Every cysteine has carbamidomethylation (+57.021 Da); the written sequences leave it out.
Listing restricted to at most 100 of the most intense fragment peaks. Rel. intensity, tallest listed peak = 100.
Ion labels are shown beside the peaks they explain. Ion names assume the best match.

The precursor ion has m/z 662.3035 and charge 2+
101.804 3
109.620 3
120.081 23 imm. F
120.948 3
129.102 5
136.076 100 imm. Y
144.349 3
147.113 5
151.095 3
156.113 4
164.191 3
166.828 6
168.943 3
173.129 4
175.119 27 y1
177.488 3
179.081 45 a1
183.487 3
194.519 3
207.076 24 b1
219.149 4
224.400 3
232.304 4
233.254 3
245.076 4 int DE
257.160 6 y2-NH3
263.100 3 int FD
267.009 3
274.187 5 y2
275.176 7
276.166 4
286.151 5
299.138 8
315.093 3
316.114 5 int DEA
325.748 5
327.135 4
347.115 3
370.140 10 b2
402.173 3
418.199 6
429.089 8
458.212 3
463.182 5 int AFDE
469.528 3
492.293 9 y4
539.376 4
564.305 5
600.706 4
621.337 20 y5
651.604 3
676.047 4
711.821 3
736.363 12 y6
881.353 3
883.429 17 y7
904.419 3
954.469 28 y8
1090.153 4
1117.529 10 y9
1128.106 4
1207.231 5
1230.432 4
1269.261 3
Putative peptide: [+43.0058]-YYAFDEAFVR (99%)
PTMs: carbamylation on the N-terminus
Chemical formula: C63H82N14O18
Calculated monoisotopic mass: 1322.5932 Da
Explained intensity: 66%
Cleavages seen: 8 of 9
Protein: Acidic fibroblast growth factor intracellular-binding protein (FIBP, O43427)
Position in protein: 96-105
Measured neutral mass: 1322.592 Da

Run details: Sample origin: Homo sapiens. Digest: trypsin. Fragmentation = HCD.